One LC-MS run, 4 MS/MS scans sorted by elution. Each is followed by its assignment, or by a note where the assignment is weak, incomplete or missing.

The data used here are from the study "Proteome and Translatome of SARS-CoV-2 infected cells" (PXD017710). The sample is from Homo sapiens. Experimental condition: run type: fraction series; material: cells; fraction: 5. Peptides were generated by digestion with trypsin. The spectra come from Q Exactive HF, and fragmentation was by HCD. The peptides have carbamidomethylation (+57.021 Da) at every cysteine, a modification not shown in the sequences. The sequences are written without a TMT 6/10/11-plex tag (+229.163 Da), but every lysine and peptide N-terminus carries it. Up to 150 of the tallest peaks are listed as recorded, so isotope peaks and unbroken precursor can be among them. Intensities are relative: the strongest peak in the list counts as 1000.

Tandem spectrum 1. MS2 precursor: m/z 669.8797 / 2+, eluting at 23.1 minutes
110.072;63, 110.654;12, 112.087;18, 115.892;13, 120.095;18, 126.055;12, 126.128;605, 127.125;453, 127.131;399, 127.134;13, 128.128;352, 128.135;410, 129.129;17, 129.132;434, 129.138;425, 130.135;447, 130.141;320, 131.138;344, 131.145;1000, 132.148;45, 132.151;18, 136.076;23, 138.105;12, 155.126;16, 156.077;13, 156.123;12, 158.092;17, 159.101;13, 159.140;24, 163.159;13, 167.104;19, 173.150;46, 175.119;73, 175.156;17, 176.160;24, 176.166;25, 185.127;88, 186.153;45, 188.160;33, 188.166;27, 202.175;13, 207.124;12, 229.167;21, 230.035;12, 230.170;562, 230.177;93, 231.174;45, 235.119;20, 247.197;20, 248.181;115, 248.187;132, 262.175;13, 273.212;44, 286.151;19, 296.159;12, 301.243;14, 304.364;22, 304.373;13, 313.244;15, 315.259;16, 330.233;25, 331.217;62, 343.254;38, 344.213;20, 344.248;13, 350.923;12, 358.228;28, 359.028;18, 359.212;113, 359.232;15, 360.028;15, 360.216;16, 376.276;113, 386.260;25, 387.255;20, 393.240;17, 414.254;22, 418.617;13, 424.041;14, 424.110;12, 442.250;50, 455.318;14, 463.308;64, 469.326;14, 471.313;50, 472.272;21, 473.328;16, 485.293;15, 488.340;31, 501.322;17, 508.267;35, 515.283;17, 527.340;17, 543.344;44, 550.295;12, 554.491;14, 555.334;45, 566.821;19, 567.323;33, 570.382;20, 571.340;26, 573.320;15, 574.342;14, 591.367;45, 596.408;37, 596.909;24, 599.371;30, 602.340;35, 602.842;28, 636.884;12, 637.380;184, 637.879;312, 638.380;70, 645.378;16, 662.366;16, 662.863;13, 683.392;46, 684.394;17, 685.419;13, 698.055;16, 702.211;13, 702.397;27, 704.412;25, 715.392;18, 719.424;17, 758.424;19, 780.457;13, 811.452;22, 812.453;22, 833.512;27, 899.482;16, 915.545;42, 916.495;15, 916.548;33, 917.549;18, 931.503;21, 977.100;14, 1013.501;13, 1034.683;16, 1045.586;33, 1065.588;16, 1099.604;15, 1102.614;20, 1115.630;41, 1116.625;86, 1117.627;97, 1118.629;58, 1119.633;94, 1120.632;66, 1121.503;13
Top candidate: unidentified
Neutral mass: 1337.745 Da

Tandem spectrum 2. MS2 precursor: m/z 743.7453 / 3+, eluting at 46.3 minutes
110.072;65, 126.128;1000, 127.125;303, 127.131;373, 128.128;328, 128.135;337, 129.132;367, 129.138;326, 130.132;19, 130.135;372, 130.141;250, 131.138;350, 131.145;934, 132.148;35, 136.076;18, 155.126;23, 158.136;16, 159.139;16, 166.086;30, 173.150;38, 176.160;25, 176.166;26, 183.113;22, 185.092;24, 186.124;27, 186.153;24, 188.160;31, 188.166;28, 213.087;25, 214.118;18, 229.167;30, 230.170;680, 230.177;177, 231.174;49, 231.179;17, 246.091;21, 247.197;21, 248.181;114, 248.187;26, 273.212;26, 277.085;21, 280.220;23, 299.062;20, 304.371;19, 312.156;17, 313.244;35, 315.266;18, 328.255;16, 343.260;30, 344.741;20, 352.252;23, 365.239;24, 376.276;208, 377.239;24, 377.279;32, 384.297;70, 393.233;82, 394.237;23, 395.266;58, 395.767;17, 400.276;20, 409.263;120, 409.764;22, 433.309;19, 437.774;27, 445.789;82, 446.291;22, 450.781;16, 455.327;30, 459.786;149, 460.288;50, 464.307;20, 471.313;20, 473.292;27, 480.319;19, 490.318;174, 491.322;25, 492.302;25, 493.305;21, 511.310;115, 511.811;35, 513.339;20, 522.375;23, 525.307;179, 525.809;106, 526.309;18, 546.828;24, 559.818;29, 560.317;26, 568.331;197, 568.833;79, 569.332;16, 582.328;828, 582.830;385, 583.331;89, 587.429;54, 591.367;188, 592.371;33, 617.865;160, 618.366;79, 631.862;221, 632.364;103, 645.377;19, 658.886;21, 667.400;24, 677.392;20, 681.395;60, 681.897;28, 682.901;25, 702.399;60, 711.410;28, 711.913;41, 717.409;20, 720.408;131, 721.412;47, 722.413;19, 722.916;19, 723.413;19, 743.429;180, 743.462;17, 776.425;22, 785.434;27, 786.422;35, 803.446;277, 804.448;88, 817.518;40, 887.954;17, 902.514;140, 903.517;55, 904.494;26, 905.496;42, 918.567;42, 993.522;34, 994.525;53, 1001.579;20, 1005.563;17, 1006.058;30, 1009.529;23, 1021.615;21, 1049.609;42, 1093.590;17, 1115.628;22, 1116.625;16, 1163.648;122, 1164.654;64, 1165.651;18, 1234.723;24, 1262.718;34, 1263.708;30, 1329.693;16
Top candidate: unassigned
Neutral mass: 2228.214 Da

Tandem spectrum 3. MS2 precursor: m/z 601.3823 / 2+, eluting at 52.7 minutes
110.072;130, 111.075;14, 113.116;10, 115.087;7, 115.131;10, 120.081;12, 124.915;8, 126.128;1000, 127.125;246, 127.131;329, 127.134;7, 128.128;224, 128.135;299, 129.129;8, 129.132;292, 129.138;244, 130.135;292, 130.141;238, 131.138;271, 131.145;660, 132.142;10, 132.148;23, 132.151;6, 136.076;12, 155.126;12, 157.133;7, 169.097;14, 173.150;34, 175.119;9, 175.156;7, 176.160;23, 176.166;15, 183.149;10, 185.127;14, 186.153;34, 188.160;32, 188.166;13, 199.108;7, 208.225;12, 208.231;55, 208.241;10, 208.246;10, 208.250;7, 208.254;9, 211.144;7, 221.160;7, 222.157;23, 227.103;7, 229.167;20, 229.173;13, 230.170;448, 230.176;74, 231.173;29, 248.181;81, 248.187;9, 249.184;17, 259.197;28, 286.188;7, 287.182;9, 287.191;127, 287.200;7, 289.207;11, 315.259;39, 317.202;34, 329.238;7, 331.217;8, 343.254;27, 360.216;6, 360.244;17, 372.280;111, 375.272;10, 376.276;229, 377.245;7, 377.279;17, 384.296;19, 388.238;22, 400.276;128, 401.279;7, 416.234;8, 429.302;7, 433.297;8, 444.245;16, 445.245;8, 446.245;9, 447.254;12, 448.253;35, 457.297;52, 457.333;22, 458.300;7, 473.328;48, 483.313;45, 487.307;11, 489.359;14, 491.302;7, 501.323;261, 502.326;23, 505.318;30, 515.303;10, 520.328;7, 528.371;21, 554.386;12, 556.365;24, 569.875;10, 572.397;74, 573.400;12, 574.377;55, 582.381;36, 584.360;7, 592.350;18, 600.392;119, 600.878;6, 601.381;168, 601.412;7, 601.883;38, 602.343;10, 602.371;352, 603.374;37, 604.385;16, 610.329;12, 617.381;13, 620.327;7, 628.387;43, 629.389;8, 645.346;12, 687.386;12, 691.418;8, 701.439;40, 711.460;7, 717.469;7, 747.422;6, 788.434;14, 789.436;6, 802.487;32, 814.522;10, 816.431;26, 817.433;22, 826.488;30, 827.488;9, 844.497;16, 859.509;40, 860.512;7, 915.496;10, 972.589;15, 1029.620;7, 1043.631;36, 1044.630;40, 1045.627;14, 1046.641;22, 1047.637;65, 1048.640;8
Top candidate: unassigned
Neutral mass: 1200.750 Da

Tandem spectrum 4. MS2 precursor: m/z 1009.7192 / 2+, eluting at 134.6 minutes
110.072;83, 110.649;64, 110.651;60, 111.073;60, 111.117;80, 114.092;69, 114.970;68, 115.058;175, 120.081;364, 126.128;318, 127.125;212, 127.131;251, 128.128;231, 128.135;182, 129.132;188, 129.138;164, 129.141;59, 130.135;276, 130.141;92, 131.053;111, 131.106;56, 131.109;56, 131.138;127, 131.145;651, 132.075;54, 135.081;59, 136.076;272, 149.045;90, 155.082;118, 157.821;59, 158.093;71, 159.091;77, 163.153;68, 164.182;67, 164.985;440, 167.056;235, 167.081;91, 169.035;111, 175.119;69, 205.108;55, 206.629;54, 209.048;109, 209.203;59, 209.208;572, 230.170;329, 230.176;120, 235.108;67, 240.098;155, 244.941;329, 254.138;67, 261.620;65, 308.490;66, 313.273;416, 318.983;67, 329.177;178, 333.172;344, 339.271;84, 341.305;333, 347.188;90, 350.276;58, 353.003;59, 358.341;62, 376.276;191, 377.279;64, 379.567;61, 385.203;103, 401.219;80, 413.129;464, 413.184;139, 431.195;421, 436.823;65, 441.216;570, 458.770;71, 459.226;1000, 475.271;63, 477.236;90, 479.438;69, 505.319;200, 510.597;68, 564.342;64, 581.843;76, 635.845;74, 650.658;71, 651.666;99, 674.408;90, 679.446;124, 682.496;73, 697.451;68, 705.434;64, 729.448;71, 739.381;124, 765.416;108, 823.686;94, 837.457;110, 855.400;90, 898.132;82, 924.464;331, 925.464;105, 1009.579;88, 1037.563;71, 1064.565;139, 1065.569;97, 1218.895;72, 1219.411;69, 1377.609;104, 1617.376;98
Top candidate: unassigned
Neutral mass: 2017.424 Da